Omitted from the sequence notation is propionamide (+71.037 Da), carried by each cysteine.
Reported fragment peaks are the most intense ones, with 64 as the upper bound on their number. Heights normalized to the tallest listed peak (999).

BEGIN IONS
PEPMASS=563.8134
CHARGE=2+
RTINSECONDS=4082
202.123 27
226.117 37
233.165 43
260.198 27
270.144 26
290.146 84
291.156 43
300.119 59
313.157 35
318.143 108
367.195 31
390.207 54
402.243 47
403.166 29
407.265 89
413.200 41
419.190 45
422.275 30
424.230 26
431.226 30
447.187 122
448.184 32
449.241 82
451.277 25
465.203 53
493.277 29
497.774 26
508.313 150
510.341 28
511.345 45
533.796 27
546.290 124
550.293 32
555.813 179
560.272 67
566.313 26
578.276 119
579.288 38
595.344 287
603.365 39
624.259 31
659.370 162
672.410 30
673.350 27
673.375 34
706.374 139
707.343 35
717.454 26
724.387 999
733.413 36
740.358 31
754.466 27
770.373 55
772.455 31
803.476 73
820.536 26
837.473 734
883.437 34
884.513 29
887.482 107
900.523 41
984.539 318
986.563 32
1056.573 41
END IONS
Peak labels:
260.198,y2
290.146,b3
407.265,y3
449.241,int STFL
508.313,y4
595.344,y5
706.374,y6-H2O
724.387,y6
837.473,y7
984.539,y8
Assignment: AAFLESTFLK
Chance of being right: 99%
Close rivals: n/a
Modifications: none; Chemical formula: C54H83N11O15; Precursor error: +4.6 ppm; Bond coverage: 7 of 9; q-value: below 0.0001; Measured neutral mass: 1125.612 Da; Specificity: one end was not made by the enzyme; Order not fixed by the main ion series: L9-K10

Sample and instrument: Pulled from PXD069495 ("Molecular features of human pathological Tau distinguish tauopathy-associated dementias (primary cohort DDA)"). Source organism: Homo sapiens. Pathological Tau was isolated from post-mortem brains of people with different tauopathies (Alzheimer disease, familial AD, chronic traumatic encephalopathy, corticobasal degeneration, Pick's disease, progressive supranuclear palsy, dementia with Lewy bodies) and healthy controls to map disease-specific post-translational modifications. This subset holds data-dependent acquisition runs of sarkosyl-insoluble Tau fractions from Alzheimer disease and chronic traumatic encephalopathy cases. Sample details: material: cerebral cortex; clinical group: chronic traumatic encephalopathy; extract: sarkosyl-insoluble fraction. Proteolysis was carried out with trypsin. Instrument for these spectra: timsTOF Pro.